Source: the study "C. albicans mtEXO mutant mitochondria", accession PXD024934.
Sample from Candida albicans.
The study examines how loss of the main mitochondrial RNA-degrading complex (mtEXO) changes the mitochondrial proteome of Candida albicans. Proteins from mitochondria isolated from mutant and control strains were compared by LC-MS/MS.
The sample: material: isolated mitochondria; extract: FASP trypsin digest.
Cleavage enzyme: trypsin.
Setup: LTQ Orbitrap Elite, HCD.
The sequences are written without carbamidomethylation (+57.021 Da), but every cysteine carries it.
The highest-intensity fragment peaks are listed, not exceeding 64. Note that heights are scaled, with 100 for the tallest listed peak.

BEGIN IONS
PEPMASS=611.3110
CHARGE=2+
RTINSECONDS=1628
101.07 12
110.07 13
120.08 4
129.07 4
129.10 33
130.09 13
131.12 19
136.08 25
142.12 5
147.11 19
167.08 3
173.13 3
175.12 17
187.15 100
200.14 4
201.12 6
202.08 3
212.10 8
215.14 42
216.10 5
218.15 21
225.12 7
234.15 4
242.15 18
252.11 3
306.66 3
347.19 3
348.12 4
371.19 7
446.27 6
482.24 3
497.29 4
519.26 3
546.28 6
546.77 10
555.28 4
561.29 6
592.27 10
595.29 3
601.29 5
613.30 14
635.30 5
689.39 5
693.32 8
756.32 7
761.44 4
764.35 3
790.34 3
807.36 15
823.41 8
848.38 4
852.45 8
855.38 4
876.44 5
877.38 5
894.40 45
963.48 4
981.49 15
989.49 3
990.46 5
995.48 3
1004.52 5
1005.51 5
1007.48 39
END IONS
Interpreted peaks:
173.13  internal IS-CO
175.12  y1
187.15  a2
201.12  internal IS
202.08  internal SN
215.14  b2
216.10  internal NT
592.27  y5
693.32  y6
790.34  y7-NH3
807.36  y7
877.38  y8-NH3
894.40  y8
990.46  y9-NH3
1007.48  y9
Sequence: TIISNTSNSER, 0.99
PTMs: none; Formula: C48H84N16O21; Precursor mass error: +6.3 ppm; Share of listed intensity explained: 44%; Bonds covered: 6 of 10; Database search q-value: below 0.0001; Precursor neutral mass: 1220.607 Da; Residues the ladder does not order: T1-I2, S7-E10
Likely co-fragmented peptide: LQEYKDVEAK (2+, m/z 611.82): y1 147.11, y2 218.15, b2 242.15, y3 347.19, b3 371.19, y4 446.27, y5 561.29, y6 689.39, y7 852.45, y8 981.49